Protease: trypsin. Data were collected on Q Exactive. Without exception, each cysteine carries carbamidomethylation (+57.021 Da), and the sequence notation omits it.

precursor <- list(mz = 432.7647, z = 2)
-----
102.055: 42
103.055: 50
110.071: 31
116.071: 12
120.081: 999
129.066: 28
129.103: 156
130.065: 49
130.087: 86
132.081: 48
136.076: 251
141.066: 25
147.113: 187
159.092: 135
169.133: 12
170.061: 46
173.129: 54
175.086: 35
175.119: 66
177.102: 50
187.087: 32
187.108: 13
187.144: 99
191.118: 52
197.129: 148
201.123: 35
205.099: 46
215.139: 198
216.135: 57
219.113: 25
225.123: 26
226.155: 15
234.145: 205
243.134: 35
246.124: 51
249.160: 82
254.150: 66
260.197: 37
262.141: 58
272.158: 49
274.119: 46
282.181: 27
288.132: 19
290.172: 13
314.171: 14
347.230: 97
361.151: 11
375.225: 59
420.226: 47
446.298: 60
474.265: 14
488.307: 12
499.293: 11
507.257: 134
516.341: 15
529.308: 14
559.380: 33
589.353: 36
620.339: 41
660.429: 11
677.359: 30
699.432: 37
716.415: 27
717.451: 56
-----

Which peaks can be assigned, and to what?
147.113 y(1) | 260.197 y(2) | 347.230 y(3) | 446.298 y(4) | 559.380 y(5) | 660.429 y(6) | 717.451 y(7) | 205.099 b(2) | 129.103 y(1)-H2O | 130.087 y(1)-NH3 | 215.139 y(4)-NH3²⁺ | 187.087 b(2)-H2O | 288.132 b(3)-H2O | 177.102 a(2) | 173.129 SL-CO internal | 187.108 VS internal | 201.123 SL internal | 120.081 imm F

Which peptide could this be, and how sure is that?
FGTIVSLK, probability 0.99

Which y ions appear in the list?
y1, y2, y3, y4, y5, y6 and y7.

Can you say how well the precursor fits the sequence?
A theoretical m/z of 432.7631 puts the error at +3.7 ppm.

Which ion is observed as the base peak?
For m/z 120.081, the assignment is imm F: the immonium ion of phenylalanine.